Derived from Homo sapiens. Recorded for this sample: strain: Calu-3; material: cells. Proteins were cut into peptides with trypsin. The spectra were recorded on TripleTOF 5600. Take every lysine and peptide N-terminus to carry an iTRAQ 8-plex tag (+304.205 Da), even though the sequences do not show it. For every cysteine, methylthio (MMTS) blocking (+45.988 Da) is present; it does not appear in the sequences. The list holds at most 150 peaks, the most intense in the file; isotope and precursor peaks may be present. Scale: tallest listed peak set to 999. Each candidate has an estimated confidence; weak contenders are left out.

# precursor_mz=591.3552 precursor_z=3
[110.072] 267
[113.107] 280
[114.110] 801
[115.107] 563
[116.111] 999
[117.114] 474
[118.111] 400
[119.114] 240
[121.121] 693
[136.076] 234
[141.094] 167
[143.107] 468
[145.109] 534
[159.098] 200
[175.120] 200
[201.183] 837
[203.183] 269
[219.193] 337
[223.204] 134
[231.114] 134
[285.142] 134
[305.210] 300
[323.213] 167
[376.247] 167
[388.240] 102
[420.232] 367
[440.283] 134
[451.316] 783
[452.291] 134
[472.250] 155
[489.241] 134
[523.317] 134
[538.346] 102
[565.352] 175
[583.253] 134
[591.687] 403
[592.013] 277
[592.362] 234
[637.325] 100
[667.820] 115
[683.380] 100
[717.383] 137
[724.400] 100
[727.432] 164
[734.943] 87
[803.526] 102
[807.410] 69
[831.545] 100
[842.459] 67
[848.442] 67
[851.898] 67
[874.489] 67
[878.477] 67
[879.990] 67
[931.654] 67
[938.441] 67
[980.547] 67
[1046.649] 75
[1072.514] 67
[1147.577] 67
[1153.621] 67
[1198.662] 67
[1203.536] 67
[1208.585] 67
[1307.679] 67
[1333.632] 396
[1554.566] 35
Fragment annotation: 451.316 -> y1 | 727.432 -> y3 | 842.459 -> y4 | 1198.662 -> y8 | 831.545 -> b5 | 523.317 -> b7 2+ | 113.107 -> reporter | 114.110 -> reporter | 115.107 -> reporter | 116.111 -> reporter | 117.114 -> reporter | 118.111 -> reporter | 119.114 -> reporter | 121.121 -> reporter
Possible sequences:
* RLGSLVDEFK - high, 90%
Elemental formula: C66[13C]14H134N20[15N]2O22; Theoretical neutral mass: 1771.0453 Da; Intensity explained: 39%; Measured neutral mass: 1771.044 Da; Stretches of unproven order: R1-L2, G3-L5, E8-F9